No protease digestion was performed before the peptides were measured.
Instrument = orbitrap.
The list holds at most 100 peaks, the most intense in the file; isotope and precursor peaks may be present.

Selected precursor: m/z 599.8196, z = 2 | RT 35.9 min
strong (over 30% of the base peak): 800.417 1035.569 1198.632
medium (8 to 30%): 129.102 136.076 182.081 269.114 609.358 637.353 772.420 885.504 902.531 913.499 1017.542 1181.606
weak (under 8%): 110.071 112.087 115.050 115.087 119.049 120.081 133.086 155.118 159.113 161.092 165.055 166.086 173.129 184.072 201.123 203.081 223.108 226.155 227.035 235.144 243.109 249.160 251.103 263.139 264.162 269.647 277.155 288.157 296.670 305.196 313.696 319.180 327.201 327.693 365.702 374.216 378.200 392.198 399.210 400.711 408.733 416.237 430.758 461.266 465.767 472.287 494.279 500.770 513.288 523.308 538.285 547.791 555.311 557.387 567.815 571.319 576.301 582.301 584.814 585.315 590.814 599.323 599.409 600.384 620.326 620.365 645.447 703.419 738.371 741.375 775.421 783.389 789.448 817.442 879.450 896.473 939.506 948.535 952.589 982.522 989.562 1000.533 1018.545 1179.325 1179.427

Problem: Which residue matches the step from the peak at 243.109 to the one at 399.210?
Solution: The gap is 156.101, which matches arginine (R), residue mass 156.101.

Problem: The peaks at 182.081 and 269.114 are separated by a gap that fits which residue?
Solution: The interval measures 87.033 and matches serine (S), residue mass 87.032.

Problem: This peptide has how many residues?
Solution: Number of residues: 9.

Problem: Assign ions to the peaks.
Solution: 182.081 = y1+ | 269.114 = y2+ | 243.109 = b2+ | 399.210 = b3+ | 555.311 = b4+ | 327.693 = b5++ | 817.442 = b6+ | 465.767 = b7++ | 251.103 = y2-H2O+ | 939.506 = y7-NH3+ | 538.285 = b4-NH3+ | 269.647 = b4-NH3++ | 637.353 = b5-NH3+ | 319.180 = b5-NH3++ | 913.499 = b7-NH3+ | 1000.533 = b8-NH3+ | 500.770 = b8-NH3++ | 789.448 = a6+ | 590.814 = prec-H2O++ | 1198.632 = prec+ | 112.087 = immonium R-NH3 | 136.076 = immonium Y

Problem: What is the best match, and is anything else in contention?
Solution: NQRRVYISY
Posterior probability: 0.99